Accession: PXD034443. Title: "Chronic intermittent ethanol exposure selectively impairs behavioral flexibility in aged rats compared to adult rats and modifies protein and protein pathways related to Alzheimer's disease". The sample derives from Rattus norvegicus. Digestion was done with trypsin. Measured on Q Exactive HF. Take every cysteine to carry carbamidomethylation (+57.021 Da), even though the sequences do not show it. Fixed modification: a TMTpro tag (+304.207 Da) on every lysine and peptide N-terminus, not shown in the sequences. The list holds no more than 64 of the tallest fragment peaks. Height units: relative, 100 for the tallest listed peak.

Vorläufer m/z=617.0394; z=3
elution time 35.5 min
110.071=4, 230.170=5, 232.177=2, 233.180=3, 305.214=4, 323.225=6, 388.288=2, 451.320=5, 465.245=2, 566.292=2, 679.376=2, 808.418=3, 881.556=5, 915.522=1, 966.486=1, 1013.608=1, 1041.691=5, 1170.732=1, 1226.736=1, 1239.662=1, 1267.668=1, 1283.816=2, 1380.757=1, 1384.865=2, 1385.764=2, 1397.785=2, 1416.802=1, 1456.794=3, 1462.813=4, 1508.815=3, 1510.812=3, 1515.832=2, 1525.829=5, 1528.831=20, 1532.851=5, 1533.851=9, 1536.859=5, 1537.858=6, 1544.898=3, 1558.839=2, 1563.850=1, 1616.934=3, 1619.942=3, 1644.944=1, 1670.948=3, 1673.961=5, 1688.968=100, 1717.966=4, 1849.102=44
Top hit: CTLEGTKK, fairly high
PTMs: only the fixed ones; Precursor mass error: +0.2 ppm; Share of listed intensity explained: 24%; Bond coverage: 6 of 7; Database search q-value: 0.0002; Protein: SPARC (Sparc, P16975); Position in protein: 128-135; Residues the ladder does not order: G5-T6
Annotation: 305.214 whole tag, 451.320 y1, 465.245 b1, 566.292 b2, 679.376 b3, 808.418 b4, 966.486 b6, 1041.691 y4, 1170.732 y5, 1283.816 y6, 1384.865 y7, 1849.102 prec